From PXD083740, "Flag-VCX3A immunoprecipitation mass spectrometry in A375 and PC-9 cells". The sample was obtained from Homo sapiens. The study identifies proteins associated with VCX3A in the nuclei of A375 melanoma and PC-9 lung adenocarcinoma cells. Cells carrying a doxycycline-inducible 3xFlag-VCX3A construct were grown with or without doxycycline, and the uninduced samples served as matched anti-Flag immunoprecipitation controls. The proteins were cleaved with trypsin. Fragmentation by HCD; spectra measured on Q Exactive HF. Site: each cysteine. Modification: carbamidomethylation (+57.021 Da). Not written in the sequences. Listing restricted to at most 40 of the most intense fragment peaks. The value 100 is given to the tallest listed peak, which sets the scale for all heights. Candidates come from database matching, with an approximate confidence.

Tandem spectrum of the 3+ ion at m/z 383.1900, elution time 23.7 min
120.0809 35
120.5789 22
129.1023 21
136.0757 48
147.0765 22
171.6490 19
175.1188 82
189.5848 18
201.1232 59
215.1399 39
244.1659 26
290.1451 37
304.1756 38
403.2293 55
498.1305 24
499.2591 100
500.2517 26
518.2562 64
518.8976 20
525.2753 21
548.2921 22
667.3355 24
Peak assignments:
y1: 175.1188
y2: 290.1451
y3: 403.2293
b4: 499.2591
y4: 518.2562
Candidates:
* DRLNMDLDR (very strong)
Modifications: none; Precursor mass error: +2.6 ppm; Cleavages seen: 5 of 8; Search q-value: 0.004; From protein: Wings apart-like protein homolog (WAPL, Q7Z5K2); Precursor neutral mass: 1146.548 Da; Residues whose order the peaks leave open: D1-N4